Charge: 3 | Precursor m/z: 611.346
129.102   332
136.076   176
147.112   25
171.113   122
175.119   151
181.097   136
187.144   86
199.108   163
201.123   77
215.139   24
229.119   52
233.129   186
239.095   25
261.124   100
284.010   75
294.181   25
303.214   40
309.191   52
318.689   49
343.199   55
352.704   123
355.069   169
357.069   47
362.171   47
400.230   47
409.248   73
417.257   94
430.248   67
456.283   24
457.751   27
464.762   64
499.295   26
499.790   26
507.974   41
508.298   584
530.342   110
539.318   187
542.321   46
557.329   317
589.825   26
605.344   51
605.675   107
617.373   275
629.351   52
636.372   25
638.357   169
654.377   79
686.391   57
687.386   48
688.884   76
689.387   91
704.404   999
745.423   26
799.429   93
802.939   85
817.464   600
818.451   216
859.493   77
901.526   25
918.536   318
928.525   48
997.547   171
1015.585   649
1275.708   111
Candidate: KVDLTPYPTISSINKR (confidence 99%)
Molecular formula: C82H138N22O25; Theoretical neutral mass: 1831.0203 Da; Intensity explained: 78%; Bond coverage: 14 of 15; Taxon: Homo sapiens; Observed mass: 1831.016 Da; Order not fixed by the main ion series: K1-V2
Peak labels:
129.102   332 [?]
136.076   176 [imm(Y)]
147.112   25 [?]
171.113   122 [int(TP-CO)]
175.119   151 [y1]
181.097   136 [int(TP-H2O)]
187.144   86 [int(LT-CO)]
199.108   163 [int(TP)]
201.123   77 [int(IS)]
215.139   24 [int(LT)]
229.119   52 [int(DL)]
233.129   186 [int(PY-CO)]
239.095   25 [?]
261.124   100 [int(PY)]
284.010   75 [?]
294.181   25 [?]
303.214   40 [y2]
309.191   52 [y5 2+]
318.689   49 [b6-H2O 2+]
343.199   55 [b3]
352.704   123 [y6 2+]
355.069   169 [?]
357.069   47 [?]
362.171   47 [int(TPY)]
400.230   47 [y3-NH3]
409.248   73 [y7 2+]
417.257   94 [y3]
430.248   67 [?]
456.283   24 [b4]
457.751   27 [b8 2+]
464.762   64 [?]
499.295   26 [y9-H2O 2+]
499.790   26 [y9-NH3 2+]
507.974   41 [?]
508.298   584 [y9 2+]
530.342   110 [y4]
539.318   187 [b5-H2O]
542.321   46 [?]
557.329   317 [b5]
589.825   26 [y10 2+]
605.344   51 [precursor-H2O 3+]
605.675   107 [precursor-NH3 3+]
617.373   275 [y5]
629.351   52 [y11-H2O 2+]
636.372   25 [b6-H2O]
638.357   169 [y11 2+]
654.377   79 [b6]
686.391   57 [y6-H2O]
687.386   48 [y6-NH3]
688.884   76 [y12 2+]
689.387   91 [y12 2+ M+1]
704.404   999 [y6]
745.423   26 [y13 2+]
799.429   93 [b7-H2O]
802.939   85 [y14 2+]
817.464   600 [?]
818.451   216 [?]
859.493   77 [?]
901.526   25 [?]
918.536   318 [y8]
928.525   48 [?]
997.547   171 [b9-H2O]
1015.585   649 [y9]
1275.708   111 [y11]

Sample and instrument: Organism of origin: Homo sapiens. Fragmentation by HCD.